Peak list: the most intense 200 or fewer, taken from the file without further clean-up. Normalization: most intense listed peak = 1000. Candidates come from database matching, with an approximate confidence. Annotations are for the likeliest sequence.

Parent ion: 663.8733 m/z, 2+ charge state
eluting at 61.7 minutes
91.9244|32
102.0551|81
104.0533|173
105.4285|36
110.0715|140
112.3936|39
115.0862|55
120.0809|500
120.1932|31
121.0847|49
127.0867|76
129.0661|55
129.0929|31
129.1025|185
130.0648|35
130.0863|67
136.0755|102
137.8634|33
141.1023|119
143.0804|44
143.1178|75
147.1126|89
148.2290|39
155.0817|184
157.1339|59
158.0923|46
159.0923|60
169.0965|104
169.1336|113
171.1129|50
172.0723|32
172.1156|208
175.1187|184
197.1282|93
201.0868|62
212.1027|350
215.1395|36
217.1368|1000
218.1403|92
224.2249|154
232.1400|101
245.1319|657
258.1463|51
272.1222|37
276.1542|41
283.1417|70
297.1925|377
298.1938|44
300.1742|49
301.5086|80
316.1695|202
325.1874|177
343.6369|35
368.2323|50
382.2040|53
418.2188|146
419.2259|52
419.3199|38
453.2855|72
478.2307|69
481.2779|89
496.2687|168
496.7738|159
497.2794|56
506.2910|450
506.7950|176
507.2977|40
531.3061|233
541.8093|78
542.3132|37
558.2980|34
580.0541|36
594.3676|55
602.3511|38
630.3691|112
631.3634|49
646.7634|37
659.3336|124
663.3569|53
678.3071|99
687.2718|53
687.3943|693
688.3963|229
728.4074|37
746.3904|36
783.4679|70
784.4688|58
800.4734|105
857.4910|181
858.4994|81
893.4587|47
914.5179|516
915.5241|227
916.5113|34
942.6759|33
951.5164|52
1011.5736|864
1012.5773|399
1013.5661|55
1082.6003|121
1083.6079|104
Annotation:
175.1187 → y1
232.1400 → y2
418.2188 → y3
531.3061 → y4
630.3691 → y5
687.3943 → y6
800.4734 → y7
857.4910 → y8
914.5179 → y9
1011.5736 → y10
506.2910 → y10(2+)
1082.6003 → y11
541.8093 → y11(2+)
245.1319 → b2
316.1695 → b3
158.0923 → y1-17
217.1368 → a2
127.0867 → internal PG-28
141.1023 → internal AP-28
143.1178 → internal GI-28
155.0817 → internal PG
169.0965 → internal AP
171.1129 → internal GI
212.1027 → internal PGG
283.1417 → internal APGG
325.1874 → internal PGGI
481.2779 → internal PGGIGV
104.0533 → M immonium
159.0923 → W immonium
218.1403 → a2 iso1
419.2259 → y3 iso1
506.7950 → y10(2+) iso1
507.2977 → y10(2+) iso2
542.3132 → y11(2+) iso1
688.3963 → y6 iso1
858.4994 → y8 iso1
915.5241 → y9 iso1
1012.5773 → y10 iso1
1083.6079 → y11 iso1
Candidate: MLAPGGIGVLWGR, secure
Mods: none; Calculated mass: 1325.7278 Da; Error: +3.2 ppm; Intensity explained: 64%; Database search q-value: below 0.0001; Neutral mass: 1325.732 Da

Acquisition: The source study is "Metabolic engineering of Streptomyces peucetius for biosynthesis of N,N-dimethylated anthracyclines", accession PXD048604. The origin of the sample is Streptomyces peucetius subsp. caesius. The proteins underwent trypsin digestion. The measurements used Q Exactive HF as the mass spectrometer and HCD for fragmentation.